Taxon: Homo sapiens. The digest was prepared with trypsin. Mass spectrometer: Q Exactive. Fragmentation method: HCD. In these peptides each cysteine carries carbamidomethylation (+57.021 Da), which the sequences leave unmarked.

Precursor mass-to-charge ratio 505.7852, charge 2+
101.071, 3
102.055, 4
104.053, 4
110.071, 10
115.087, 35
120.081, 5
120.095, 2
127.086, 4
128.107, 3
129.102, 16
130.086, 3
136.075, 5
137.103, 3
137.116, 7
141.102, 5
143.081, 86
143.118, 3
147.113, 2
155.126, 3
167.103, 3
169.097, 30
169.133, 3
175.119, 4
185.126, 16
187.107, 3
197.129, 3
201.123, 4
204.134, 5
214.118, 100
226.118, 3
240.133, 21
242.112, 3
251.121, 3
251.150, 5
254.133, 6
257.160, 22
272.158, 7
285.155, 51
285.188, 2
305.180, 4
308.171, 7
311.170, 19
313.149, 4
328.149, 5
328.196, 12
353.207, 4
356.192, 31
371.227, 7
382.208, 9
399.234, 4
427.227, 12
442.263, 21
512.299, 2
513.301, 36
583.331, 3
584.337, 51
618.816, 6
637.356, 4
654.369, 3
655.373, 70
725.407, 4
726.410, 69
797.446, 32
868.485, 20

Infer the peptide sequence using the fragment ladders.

Since the precursor at m/z 505.7852 has charge 2+, its neutral mass is 1009.556 Da.

Here is the y series, read from the C-terminus and starting from water plus a proton (19.018):
y1 185.126: +166.108 = R(+10.01)
y2 272.158: +87.032 = S
y3 371.227: +99.069 = V
y4 442.263: +71.036 = A
y5 513.301: +71.038 = A
y6 584.337: +71.036 = A
y7 655.373: +71.036 = A
y8 726.410: +71.037 = A
y9 797.446: +71.036 = A
y10 868.485: +71.039 = A
What is left from the last y ion to MH+: 142.08 = possibly A + A

b ladder, read from the N-terminal end, beginning with a proton (1.007):
b2 143.081: +142.074 = possibly A + A
b3 214.118: +71.037 = A
b4 285.155: +71.037 = A
b5 356.192: +71.037 = A
b6 427.227: +71.035 = A

Putting the steps together: <142.074>AAAAAAAVSR(+10.01). This is not a full sequence.

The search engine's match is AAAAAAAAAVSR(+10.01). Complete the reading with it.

142.074 = AA (calculated 142.074)
Calculated mass 1009.554 Da; observed 1009.556 Da.

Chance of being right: 0.99
Explained peaks: 214.118 (b3), 143.081 (b2), 655.373 (y7), 726.410 (y8), 285.155 (b4), 584.337 (y6), 513.301 (y5), 115.087 (a2), 797.446 (y9), 356.192 (b5), 169.097 (int. VS-H2O), 257.160 (a4), 442.263 (y4), 868.485 (y10), 185.126 (y1), 328.196 (a5), 427.227 (b6), 371.227 (y3), 272.158 (y2), 399.234 (a6), 187.107 (int. VS)